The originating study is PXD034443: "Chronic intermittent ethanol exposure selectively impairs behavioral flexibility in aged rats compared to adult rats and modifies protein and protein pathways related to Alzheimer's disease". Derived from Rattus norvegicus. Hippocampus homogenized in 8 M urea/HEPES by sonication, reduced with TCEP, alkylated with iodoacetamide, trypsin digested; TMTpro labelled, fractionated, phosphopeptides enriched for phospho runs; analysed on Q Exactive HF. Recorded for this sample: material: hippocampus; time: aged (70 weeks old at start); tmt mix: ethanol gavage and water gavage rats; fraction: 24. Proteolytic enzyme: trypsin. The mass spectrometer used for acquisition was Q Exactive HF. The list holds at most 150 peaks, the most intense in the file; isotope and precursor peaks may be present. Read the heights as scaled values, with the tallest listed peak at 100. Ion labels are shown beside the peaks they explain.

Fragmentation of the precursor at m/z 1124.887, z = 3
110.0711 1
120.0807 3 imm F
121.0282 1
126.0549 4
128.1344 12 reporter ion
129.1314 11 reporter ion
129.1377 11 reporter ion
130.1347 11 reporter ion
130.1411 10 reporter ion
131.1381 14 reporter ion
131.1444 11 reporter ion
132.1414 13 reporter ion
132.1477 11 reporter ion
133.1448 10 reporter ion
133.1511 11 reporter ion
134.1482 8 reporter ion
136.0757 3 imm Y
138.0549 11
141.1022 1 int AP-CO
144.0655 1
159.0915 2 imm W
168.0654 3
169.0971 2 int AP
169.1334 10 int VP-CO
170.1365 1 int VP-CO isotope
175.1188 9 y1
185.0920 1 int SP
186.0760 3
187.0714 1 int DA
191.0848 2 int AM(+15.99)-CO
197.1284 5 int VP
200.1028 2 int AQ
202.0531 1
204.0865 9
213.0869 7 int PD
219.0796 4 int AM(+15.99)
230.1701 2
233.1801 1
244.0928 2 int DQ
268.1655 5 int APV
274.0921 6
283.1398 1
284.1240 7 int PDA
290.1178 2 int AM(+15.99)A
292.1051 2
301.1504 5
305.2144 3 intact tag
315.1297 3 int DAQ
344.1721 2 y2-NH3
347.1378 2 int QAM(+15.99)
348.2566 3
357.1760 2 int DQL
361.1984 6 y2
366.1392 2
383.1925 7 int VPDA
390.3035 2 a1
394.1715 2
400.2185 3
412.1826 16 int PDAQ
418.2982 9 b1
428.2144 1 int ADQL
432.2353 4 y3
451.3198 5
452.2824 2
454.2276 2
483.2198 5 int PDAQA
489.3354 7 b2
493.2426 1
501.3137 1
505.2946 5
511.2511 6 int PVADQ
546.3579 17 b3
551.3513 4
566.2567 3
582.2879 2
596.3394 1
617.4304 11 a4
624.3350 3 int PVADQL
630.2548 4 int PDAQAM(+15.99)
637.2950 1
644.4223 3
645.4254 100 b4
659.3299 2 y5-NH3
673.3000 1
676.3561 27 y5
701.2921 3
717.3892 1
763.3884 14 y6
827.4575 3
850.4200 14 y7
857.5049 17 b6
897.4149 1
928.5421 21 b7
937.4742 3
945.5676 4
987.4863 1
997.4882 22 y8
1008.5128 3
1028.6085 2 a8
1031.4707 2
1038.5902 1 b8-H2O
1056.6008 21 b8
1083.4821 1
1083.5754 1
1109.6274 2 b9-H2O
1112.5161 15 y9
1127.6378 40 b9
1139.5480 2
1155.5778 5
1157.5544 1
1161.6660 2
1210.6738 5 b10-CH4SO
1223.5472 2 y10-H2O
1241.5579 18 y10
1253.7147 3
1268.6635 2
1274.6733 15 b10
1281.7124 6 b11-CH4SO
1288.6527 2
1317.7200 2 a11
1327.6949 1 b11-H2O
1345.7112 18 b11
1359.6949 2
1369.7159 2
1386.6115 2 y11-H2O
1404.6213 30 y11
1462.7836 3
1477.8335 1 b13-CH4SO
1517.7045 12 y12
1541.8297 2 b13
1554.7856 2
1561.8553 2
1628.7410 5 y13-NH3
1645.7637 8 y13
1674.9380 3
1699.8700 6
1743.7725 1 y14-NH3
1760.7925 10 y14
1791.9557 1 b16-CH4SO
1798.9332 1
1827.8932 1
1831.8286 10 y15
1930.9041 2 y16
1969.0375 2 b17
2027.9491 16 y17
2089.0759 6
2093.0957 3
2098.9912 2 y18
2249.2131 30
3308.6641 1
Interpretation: (+304.21)-LAGVPDAQAM(+15.99)APVADQLYEDFSSPFAWR
Reliability: 0.99
Chemical formula: C147[13C]7H227N35[15N]2O46S; Calculated monoisotopic mass: 3371.6457 Da; Matched intensity: 80%; Protein match: Haloacid dehalogenase-like hydrolase domain-containing protein 3 (Hdhd3, A6J7V3); Organism: Rattus norvegicus; Observed mass: 3371.639 Da; Order not fixed by the main ion series: P5-D6, P24-F25